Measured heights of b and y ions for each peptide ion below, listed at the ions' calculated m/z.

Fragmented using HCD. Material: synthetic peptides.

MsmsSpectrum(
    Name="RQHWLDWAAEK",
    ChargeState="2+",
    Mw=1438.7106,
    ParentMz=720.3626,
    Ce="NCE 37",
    msms={147.11: (42, "y_1"), 276.16: (20, "y_2"), 285.17: (8, "b_2"), 347.19: (26, "y_3"), 361.20: (7, "b_5^2"), 418.23: (12, "y_4"), 418.71: (65, "b_6^2"), 422.23: (19, "b_3"), 511.75: (21, "b_7^2"), 547.27: (28, "b_8^2"), 582.79: (4, "b_9^2"), 604.31: (13, "y_5"), 608.31: (12, "b_4"), 719.34: (4, "y_6"), 721.39: (14, "b_5"), 832.42: (2, "y_7"), 836.42: (100, "b_6"), 1022.50: (11, "b_7"), 1093.53: (13, "b_8"), 1164.57: (11, "b_9"), 1293.61: (6, "b_10")}
)

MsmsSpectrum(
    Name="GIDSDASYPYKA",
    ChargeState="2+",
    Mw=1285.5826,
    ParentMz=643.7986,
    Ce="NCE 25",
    msms={171.11: (50, "b_2"), 218.15: (26, "y_2"), 286.14: (30, "b_3"), 373.17: (9, "b_4"), 381.21: (8, "y_3"), 478.27: (100, "y_4"), 488.20: (8, "b_5"), 558.75: (4, "y_10^2"), 559.24: (9, "b_6"), 599.27: (2, "b_11^2"), 615.29: (2, "y_11^2"), 641.33: (18, "y_5"), 646.27: (7, "b_7"), 728.36: (21, "y_6"), 799.40: (23, "y_7"), 809.33: (8, "b_8"), 906.38: (1, "b_9"), 914.43: (19, "y_8"), 1001.46: (28, "y_9"), 1069.45: (4, "b_10"), 1116.48: (77, "y_10")}
)

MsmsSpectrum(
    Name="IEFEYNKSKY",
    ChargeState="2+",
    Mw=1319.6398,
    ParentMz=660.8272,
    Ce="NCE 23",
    msms={182.08: (7, "y_1"), 243.13: (82, "b_2"), 310.18: (9, "y_2"), 390.20: (11, "b_3"), 397.21: (9, "y_3"), 466.23: (2, "y_7^2"), 519.24: (11, "b_4"), 525.30: (5, "y_4"), 539.76: (90, "y_8^2"), 570.29: (45, "b_9^2"), 604.29: (34, "y_9^2"), 639.35: (12, "y_5"), 682.31: (7, "b_5"), 796.35: (3, "b_6"), 802.41: (29, "y_6"), 924.45: (3, "b_7"), 931.45: (27, "y_7"), 1011.48: (16, "b_8"), 1078.52: (100, "y_8"), 1139.57: (9, "b_9"), 1207.56: (16, "y_9")}
)

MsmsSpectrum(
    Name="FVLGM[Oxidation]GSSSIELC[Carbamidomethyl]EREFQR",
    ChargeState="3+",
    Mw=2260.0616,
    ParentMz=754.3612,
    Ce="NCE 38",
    msms={175.12: (49, "y_1"), 247.14: (72, "b_2"), 303.18: (3, "y_2"), 368.20: (7, "y_5^2"), 417.25: (3, "b_4"), 450.25: (17, "y_3"), 569.28: (38, "y_8^2"), 579.29: (11, "y_4"), 633.80: (10, "y_9^2"), 690.34: (18, "y_10^2"), 733.86: (28, "y_11^2"), 735.39: (10, "y_5"), 777.37: (42, "y_12^2"), 820.89: (27, "y_13^2"), 849.40: (100, "y_14^2"), 882.40: (3, "b_9"), 906.42: (3, "b_16^2"), 922.92: (6, "y_15^2"), 951.43: (20, "y_16^2"), 1007.97: (8, "y_17^2"), 1137.55: (3, "y_8")}
)

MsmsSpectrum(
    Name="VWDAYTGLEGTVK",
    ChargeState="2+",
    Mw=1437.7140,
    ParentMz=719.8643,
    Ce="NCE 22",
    msms={286.15: (43, "b_2"), 401.18: (29, "b_3"), 472.22: (14, "b_4"), 635.28: (14, "b_5"), 670.33: (14, "y_12^2"), 703.40: (29, "y_7"), 804.45: (36, "y_8"), 967.51: (43, "y_9"), 1038.55: (29, "y_10"), 1153.57: (100, "y_11")}
)

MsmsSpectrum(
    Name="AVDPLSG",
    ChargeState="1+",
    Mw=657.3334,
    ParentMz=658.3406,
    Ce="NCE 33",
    msms={163.07: (4, "y_2"), 171.11: (12, "b_2"), 276.16: (10, "y_3"), 286.14: (25, "b_3"), 373.21: (100, "y_4"), 383.19: (32, "b_4"), 488.24: (19, "y_5"), 496.28: (12, "b_5"), 583.31: (10, "b_6")}
)